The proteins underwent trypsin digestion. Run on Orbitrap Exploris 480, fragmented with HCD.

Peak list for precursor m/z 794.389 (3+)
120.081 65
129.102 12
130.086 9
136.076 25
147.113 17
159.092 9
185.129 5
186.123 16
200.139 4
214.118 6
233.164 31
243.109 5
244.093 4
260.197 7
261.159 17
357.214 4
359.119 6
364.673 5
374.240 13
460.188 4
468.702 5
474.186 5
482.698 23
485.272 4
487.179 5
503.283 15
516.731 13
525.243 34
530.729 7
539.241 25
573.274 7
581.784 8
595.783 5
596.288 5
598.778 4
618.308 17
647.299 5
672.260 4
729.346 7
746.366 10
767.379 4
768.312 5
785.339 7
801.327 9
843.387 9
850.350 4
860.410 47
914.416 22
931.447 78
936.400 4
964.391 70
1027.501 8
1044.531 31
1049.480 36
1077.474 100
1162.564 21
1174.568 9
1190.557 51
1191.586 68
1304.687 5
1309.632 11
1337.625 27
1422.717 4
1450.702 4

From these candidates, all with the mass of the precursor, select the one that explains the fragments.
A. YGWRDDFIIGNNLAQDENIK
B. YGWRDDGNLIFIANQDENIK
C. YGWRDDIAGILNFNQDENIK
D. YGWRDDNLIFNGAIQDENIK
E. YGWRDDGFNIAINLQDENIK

Answer: B
The b and y ion matches total 8 for A, 19 for B, 7 for C, 6 for D and 7 for E.

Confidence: high
Ions assigned: immonium F at 120.081, y1-H2O at 129.102, y1-NH3 at 130.086, immonium Y at 136.076, y1 at 147.113, immonium W at 159.092, internal IA at 185.129, internal IF-CO at 233.164, internal NQ at 243.109, internal QD at 244.093, y2 at 260.197, internal IF at 261.159, y3-NH3 at 357.214, internal DEN at 359.119, y3 at 374.240, b8-NH3 2+ at 474.186, b8 2+ at 482.698, y4-H2O at 485.272, internal NQDE at 487.179, y4 at 503.283, b9-NH3 2+ at 530.729, b9 2+ at 539.241, b10 2+ at 595.783, b10 2+ isotope at 596.288, y5 at 618.308, y6-NH3 at 729.346, y6 at 746.366, y7-NH3 at 843.387, b7 at 850.350, y7 at 860.410, y8-NH3 at 914.416, y8 at 931.447, a8 at 936.400, b8 at 964.391, y9-NH3 at 1027.501, y9 at 1044.531, a9 at 1049.480, b9 at 1077.474, a10 at 1162.564, y10-NH3 at 1174.568, b10 at 1190.557, y11 at 1304.687, a11 at 1309.632, b11 at 1337.625, a12 at 1422.717, b12 at 1450.702